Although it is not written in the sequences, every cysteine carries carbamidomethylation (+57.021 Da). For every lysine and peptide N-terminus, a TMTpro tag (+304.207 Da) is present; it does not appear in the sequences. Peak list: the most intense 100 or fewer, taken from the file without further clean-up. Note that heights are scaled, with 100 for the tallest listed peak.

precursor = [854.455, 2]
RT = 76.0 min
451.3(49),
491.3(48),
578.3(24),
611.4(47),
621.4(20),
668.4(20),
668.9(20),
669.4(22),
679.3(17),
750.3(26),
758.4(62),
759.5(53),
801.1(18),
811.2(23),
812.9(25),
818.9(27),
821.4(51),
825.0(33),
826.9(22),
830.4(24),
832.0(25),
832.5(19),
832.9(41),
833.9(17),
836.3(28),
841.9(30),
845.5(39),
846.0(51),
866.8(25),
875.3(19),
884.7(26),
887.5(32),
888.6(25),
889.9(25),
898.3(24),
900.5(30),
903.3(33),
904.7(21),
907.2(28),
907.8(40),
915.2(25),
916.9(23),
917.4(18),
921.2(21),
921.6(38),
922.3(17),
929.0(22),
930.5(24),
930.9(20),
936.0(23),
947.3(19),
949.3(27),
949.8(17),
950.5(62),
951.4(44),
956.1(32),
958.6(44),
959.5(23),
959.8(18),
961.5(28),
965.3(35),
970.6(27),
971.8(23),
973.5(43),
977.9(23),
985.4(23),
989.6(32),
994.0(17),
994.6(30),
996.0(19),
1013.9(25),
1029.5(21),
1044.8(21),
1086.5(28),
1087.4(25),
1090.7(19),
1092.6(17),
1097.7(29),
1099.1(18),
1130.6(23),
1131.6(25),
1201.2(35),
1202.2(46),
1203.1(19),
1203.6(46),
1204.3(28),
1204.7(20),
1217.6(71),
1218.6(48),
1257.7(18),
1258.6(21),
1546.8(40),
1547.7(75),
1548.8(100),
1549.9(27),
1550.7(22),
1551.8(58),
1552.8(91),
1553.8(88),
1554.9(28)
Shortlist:
#1 WSTAAEFCK (99%)
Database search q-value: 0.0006
Measured neutral mass: 1706.895 Da
Ion assignments: y1 (451.3), b1 (491.3), b2 (578.3), y2 (611.4), b3 (679.3), b4 (750.3), y3 (758.4), b5 (821.4), precursor-H2O^2+ (845.5), y4 (887.5), b6 (950.5), b6 isotope (951.4), y5 (958.6), y5 isotope (959.5), y6 (1029.5), b7 (1097.7), y7 (1130.6), y8 (1217.6), y8 isotope (1218.6), b8 (1257.7)

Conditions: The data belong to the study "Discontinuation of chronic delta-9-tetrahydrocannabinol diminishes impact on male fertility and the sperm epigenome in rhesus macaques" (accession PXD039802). The analysed material came from Macaca mulatta. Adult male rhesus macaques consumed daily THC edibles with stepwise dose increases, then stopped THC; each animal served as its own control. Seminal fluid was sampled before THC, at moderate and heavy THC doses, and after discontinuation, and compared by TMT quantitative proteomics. Experimental condition: run type: fraction series; material: seminal fluid; mixed conditions: pre-THC, moderate THC, heavy THC and post-discontinuation samples plus pooled reference. The digestion used trypsin. Tandem mass spectra were obtained on Orbitrap Fusion. Fragments were measured at unit resolution, so match them within 0.5 m/z.